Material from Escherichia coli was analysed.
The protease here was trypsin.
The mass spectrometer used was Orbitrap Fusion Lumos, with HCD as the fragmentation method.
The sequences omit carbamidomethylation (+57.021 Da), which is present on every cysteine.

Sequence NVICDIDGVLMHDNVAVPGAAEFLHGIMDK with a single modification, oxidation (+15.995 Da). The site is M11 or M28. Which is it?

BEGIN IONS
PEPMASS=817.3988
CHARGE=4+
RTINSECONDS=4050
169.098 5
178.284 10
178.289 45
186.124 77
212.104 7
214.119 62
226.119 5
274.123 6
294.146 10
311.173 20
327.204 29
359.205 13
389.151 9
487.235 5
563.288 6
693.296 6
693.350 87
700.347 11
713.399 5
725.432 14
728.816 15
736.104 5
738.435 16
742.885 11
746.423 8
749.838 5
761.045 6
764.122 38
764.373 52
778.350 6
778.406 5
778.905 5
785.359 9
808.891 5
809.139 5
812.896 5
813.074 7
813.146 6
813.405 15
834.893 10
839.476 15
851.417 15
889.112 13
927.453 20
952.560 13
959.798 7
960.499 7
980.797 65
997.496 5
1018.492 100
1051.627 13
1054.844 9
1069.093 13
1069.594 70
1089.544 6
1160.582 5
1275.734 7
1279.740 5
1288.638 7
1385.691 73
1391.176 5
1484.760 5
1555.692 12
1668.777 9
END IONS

It is on M11, making the peptide NVICDIDGVLM(ox)HDNVAVPGAAEFLHGIMDK. Judged by y13^2+ at 693.350, y6 at 700.347 and y13 at 1385.691, the fit is to M11 and not to M28.

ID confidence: 99%
Identified fragments: 186.124 a2 | 214.119 b2 | 226.119 internal PGA | 274.123 internal IC | 327.204 b3 | 389.151 internal ICD | 487.235 b4 | 563.288 y5 | 693.350 y13^2+ | 700.347 y6 | 742.885 y14^2+ | 749.838 b13^2+ | 761.045 y21^3+ | 764.122 y28^4+ | 764.373 y28^4+ 13C | 778.406 y15^2+ | 778.905 y15^2+ 13C | 812.896 precursor-H2O^4+ | 813.074 y23^3+ | 813.146 precursor-NH3^4+ | 813.405 y23^3+ 13C | 851.417 y24^3+ | 889.112 y25^3+ | 927.453 y26^3+ | 960.499 y8 | 980.797 y27^3+ | 1018.492 b19^2+ | 1089.544 y9 | 1160.582 y10 | 1288.638 y12 | 1385.691 y13 | 1484.760 y14